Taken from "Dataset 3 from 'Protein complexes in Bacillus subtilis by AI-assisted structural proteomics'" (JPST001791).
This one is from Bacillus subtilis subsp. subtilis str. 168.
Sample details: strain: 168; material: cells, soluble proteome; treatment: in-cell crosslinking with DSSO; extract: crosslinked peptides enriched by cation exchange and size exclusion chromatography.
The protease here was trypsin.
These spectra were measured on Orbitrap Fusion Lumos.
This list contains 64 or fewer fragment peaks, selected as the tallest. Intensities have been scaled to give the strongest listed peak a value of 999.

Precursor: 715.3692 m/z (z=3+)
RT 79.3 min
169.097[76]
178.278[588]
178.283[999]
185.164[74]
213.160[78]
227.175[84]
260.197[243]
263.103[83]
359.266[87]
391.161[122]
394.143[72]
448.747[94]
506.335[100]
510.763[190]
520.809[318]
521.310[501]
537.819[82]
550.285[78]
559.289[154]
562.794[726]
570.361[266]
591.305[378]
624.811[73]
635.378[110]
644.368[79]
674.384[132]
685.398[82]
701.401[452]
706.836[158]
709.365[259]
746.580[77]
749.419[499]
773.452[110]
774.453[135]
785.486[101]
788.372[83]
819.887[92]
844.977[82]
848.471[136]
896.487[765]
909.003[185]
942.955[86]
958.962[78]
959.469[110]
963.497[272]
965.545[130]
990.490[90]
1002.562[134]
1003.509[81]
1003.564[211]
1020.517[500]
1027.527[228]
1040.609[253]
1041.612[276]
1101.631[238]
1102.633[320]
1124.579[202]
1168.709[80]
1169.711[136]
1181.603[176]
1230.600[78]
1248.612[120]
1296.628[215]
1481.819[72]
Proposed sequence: KAGLTVMFDGPMFNEFVIK
Confidence in the match: confident
Mods: none; Molecular formula: C100H154N22O26S2; Calculated monoisotopic mass: 2143.0846 Da; Error: +0.5 ppm; Bond coverage: 12 of 18
Marked peaks: 896.49 [y7]; 562.79 [y9²⁺]; 1020.52 [b10]; 749.42 [y6]; 701.40 [b7]; 591.31 [y10²⁺]; 963.50 [b9]; 570.36 [b6]; 709.37 [prec-H2O³⁺]; 260.20 [y2]; 1027.53 [y8]; 1296.63 [y11]; 1124.58 [y9]; 510.76 [b10²⁺]; 1181.60 [y10]; 559.29 [b11²⁺]; 848.47 [b8]; 391.16 [int FNE]; 1248.61 [b12]; 635.38 [y5]; 506.34 [y4]; 448.75 [y7²⁺]; 819.89 [b15²⁺]; 990.49 [b18-H2O²⁺]; 359.27 [y3]; 942.96 [b17²⁺]; 263.10 [int FD]; 1230.60 [b12-H2O]; 213.16 [int VI]; 550.29 [b11-H2O²⁺]; 185.16 [int VI-CO]; 624.81 [b12²⁺]; 394.14 [int MFD]